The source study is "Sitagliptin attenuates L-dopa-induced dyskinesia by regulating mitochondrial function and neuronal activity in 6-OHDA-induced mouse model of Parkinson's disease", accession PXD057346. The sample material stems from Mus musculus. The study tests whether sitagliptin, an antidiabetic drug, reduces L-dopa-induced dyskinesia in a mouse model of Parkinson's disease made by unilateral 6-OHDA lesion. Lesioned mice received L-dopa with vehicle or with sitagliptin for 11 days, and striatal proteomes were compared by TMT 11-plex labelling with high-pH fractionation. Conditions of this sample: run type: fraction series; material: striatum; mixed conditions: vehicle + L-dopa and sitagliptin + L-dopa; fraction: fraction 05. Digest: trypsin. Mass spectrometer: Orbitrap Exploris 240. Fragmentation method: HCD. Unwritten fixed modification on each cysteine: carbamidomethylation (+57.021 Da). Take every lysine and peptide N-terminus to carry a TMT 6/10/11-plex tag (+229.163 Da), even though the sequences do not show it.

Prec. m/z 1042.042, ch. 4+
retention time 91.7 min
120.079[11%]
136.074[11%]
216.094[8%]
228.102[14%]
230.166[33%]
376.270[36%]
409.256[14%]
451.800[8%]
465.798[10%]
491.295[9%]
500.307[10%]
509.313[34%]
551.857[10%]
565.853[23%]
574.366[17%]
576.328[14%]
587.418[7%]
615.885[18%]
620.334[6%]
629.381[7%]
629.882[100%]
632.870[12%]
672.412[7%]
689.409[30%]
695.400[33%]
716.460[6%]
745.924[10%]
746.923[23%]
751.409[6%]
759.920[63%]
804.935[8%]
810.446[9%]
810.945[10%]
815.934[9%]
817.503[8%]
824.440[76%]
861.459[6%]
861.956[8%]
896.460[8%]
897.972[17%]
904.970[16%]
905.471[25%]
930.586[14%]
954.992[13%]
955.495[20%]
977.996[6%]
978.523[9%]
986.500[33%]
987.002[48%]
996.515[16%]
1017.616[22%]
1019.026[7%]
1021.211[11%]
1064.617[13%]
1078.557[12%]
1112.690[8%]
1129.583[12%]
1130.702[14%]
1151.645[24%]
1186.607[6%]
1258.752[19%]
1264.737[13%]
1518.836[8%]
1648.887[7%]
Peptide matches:
1) KETISLQMEEFNTAIYSNDDLLSSKEDK, probability 99%
Modifications: only the fixed ones | Formula: C171[13C]16H302N38[15N]4O61S | Calculated mass: 4164.1959 Da | Cleavages seen: 24 of 27 | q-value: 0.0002 | Taxon: Mus musculus | Residues the ladder does not order: A14-I15, N18-D19, S24-K25
Fragment matches: 376.270: y1+; 491.295: y2+; 620.334: y3+; 1064.617: y5+; 1151.645: y6+; 576.328: y6++; 1264.737: y7+; 632.870: y7++; 689.409: y8++; 746.923: y9++; 861.459: y11++; 904.970: y12++; 986.500: y13++; 1078.557: y15++; 587.418: b1+; 716.460: b2+; 817.503: b3+; 409.256: b3++; 930.586: b4+; 465.798: b4++; 1017.616: b5+; 509.313: b5++; 1130.702: b6+; 565.853: b6++; 1258.752: b7+; 629.882: b7++; 695.400: b8++; 1518.836: b9+; 759.920: b9++; 824.440: b10++; 897.972: b11++; 954.992: b12++; 896.460: y12-NH3++; 977.996: y13-NH3++; 500.307: b5-H2O++; 1112.690: b6-H2O+; 751.409: b9-NH3++; 815.934: b10-NH3++; 996.515: b13-H2O++; 216.094: internal NT; 120.079: F immonium; 136.074: Y immonium; 230.166: cleaved tag; 861.956: y11++ isotope; 905.471: y12++ isotope; 955.495: b12++ isotope; 987.002: y13++ isotope